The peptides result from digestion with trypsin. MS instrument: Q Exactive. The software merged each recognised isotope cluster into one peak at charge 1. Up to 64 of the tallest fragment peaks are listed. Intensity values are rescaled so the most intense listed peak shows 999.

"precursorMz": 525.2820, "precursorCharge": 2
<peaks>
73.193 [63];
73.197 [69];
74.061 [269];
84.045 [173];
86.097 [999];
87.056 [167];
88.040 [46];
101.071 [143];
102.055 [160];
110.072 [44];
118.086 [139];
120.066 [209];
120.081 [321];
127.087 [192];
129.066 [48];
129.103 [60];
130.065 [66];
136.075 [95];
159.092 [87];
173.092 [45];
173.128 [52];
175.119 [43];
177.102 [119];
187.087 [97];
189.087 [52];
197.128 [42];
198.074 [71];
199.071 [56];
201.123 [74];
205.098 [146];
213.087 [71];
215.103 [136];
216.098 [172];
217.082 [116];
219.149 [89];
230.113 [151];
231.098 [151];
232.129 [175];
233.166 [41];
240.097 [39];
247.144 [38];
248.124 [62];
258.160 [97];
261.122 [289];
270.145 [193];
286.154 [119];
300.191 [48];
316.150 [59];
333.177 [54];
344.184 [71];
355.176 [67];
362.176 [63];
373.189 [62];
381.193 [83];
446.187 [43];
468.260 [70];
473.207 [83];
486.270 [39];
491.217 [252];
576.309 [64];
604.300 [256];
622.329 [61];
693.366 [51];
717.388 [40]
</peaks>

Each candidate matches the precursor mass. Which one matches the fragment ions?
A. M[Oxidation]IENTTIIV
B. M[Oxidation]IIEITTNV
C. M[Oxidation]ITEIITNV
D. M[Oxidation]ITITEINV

C, namely M[Oxidation]ITEIITNV. In terms of matched b and y ions, the counts are 2 for A, 5 for B, 7 for C and 5 for D.

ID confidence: almost certain, 99%
Peak labels:
ion	m/z
imm(L/I)	86.097
imm(T)	74.061
b5	604.300
b4	491.217
y2	232.129
imm(E-H2O)	84.045
imm(N)	87.056
imm(E)	102.055
y1	118.086
y2-NH3	215.103
b4-H2O	473.207
int. ITE	344.184
a5	576.309
b3	362.176
y3-NH3	316.150
y3	333.177
b2-CH4SO	197.128
b6	717.388